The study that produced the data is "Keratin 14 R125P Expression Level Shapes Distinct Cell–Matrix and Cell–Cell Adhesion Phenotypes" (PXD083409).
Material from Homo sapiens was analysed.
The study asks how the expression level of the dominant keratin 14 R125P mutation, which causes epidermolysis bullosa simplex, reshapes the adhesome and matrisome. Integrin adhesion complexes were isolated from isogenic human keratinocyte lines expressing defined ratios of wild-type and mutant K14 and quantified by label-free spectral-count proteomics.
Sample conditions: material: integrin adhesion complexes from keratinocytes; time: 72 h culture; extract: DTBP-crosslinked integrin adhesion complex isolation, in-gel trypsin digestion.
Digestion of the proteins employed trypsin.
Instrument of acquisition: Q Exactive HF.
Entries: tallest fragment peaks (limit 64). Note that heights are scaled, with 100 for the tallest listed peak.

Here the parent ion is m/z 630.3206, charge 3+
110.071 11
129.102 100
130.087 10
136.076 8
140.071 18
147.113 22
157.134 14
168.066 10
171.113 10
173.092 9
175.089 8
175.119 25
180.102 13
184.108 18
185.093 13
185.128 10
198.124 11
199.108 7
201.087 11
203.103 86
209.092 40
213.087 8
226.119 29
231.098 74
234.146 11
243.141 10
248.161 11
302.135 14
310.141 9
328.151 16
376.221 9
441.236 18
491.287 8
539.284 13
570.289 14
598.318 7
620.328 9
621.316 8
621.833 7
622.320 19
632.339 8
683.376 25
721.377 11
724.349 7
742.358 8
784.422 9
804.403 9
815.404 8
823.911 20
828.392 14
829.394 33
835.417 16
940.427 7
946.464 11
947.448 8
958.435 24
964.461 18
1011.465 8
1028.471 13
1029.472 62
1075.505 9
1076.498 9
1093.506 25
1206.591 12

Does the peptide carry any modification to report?
No.

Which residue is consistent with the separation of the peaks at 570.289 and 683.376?
Gap of 113.087 observed, consistent with residue mass 113.084 for leucine or isoleucine (L/I).

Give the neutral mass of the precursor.
The m/z less the proton mass (1.00728), all multiplied by 3, is 1887.940 Da.

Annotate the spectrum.
y1 +K at 147.11 | y2 +S at 234.15 | y4 +EK at 491.29 | y5 +E at 620.33 | y6 +T at 721.38 | y7 +N at 835.42 | y8 +E at 964.46 | y9 +E at 1093.51 | y10 +L at 1206.59 | y14^2 at 823.91 | b5 at 570.29 | b6 +L at 683.38 | y1-H2O at 129.10 | y1-NH3 at 130.09 | y9-H2O at 1075.51 | y14-NH3^2 at 815.40 | b2-NH3 at 226.12 | PTE-H2O internal at 310.14 | PTE internal at 328.15 | PTEL internal at 441.24

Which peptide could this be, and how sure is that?
NKPTELLEENTEEKSK [confident, 99%]